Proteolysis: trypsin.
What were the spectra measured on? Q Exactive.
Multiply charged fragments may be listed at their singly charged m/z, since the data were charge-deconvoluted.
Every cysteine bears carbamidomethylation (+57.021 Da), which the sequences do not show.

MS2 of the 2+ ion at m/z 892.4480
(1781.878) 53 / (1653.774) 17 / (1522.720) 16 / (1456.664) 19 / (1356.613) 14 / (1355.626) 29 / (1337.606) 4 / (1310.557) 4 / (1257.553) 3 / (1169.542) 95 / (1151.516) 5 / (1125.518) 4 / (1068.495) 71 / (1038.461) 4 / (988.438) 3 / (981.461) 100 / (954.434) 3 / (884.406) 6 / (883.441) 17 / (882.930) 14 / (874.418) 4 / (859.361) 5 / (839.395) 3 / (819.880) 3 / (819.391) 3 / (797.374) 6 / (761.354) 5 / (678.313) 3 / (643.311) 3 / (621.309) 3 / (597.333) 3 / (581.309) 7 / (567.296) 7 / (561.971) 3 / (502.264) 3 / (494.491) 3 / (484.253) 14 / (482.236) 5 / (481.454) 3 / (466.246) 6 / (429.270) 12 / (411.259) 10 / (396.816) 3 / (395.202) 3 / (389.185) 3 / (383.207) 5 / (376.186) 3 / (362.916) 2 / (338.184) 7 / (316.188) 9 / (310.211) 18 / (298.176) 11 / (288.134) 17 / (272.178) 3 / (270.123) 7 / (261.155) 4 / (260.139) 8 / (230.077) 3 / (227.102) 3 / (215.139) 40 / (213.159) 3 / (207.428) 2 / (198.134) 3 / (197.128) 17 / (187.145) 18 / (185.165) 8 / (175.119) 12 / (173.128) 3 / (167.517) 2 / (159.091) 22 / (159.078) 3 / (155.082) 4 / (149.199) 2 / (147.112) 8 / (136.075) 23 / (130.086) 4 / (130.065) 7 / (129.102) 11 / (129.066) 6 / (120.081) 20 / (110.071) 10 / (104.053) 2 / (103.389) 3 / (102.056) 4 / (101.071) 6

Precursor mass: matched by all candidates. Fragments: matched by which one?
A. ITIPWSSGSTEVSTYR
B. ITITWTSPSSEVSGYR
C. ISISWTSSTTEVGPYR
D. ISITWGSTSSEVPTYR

Candidate B, ITITWTSPSSEVSGYR.

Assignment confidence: 0.99
Fragment matches:
102.056 → Imm-E
136.075 → Imm-Y
159.091 → Imm-W
175.119 → y(1)
187.145 → a(2)
197.128 → b(2)-H2O
215.139 → b(2)
260.139 → int TW-CO
270.123 → int TW-H2O
288.134 → int TW
298.176 → int TIT-H2O
310.211 → b(3)-H2O
316.188 → int TIT
338.184 → y(2)
389.185 → int TWT
395.202 → y(3)
411.259 → b(4)-H2O
429.270 → b(4)
482.236 → y(4)
502.264 → int TITW
581.309 → y(5)
597.333 → b(5)-H2O
678.313 → y(12)^2+
797.374 → y(7)
883.441 → p-H2O^2+
884.406 → y(8)
981.461 → y(9)
1068.495 → y(10)
1151.516 → y(11)-H2O
1169.542 → y(11)
1337.606 → y(12)-H2O
1355.626 → y(12)
1456.664 → y(13)
1653.774 → y(15)-NH3